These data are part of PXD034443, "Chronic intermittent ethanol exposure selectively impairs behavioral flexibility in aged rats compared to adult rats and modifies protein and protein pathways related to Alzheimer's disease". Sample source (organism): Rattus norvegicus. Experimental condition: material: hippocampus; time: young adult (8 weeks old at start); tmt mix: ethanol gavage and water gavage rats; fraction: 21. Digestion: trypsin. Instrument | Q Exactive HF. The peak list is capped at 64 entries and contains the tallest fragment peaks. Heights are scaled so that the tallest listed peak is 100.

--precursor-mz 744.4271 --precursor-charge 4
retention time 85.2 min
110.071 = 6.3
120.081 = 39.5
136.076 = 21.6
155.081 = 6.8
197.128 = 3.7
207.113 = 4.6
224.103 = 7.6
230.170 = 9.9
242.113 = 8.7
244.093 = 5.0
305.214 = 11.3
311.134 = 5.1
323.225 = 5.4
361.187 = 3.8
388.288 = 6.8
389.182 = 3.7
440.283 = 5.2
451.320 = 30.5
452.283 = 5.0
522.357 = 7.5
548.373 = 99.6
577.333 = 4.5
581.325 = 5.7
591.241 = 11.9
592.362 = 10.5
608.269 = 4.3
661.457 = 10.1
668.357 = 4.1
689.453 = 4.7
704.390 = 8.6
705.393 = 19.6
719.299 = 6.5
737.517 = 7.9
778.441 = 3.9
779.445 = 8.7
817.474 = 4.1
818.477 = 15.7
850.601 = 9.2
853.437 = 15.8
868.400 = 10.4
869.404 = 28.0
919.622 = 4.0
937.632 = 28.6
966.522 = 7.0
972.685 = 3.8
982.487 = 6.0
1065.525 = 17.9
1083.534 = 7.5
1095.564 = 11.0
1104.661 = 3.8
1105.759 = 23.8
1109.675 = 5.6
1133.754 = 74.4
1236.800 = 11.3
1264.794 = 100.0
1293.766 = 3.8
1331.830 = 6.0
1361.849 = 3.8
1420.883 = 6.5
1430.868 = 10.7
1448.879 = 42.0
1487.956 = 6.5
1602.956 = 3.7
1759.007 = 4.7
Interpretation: [TMTpro]-K[TMTpro]LSPVMPSPGSSFDQFLPK[TMTpro], secure, 99%
Elemental formula: C119[13C]21H223N25[15N]6O36S; Monoisotopic mass: 2973.6819 Da; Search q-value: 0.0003; Organism: Rattus norvegicus; Order taken from the database: P4-V5, P9-G10, S11-F16
Explained peaks: 451.320 is y1; 548.373 is y2; 661.457 is y3; 737.517 is b1; 850.601 is b2; 937.632 is b3; 1133.754 is b5; 1264.794 is b6; 1361.849 is b7; 1448.879 is b8; 1602.956 is b10; 919.622 is b3-H2O; 1430.868 is b8-H2O; 1759.007 is b12-H2O; 1105.759 is a5; 1236.800 is a6; 1420.883 is a8; 155.081 is internal-PG; 197.128 is internal-PV; 224.103 is internal-SPG-H2O; 242.113 is internal-SPG; 244.093 is internal-DQ; 591.241 is internal-PGSSFD; 120.081 is immonium F; 305.214 is whole tag